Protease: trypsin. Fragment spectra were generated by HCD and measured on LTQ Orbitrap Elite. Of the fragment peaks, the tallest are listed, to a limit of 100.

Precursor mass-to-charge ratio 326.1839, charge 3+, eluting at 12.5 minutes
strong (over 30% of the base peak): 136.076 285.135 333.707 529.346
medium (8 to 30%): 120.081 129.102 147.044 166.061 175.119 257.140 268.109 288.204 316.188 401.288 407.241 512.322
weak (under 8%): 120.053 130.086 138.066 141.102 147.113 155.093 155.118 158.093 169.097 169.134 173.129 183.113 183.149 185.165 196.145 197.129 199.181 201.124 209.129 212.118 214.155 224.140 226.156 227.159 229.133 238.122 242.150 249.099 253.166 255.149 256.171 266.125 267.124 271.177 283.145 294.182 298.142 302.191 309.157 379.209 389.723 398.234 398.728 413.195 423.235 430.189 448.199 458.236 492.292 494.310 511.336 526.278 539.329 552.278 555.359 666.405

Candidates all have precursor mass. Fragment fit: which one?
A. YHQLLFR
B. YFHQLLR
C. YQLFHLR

Answer: B (YFHQLLR). A count of matched b and y ions gives 2 for A, 8 for B and 4 for C.

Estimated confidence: very high, 99%
Fragment annotation: y1 at 175.119; y2 at 288.204; y3 at 401.288; y4 at 529.346; y5 at 666.405; y5(2+) at 333.707; y6(2+) at 407.241; b3 at 448.199; y1-NH3 at 158.093; y2-NH3 at 271.177; y4-H2O at 511.336; y4-NH3 at 512.322; y6-NH3(2+) at 398.728; b3-H2O at 430.189; a2 at 283.145; internal-QL-CO at 214.155; internal-QL at 242.150; internal-FH-CO at 257.140; internal-HQ at 266.125; internal-FH at 285.135; internal-HQL at 379.209; internal-FHQ at 413.195; internal-HQLL at 492.292; internal-FHQL at 526.278; immonium F at 120.081; immonium Y at 136.076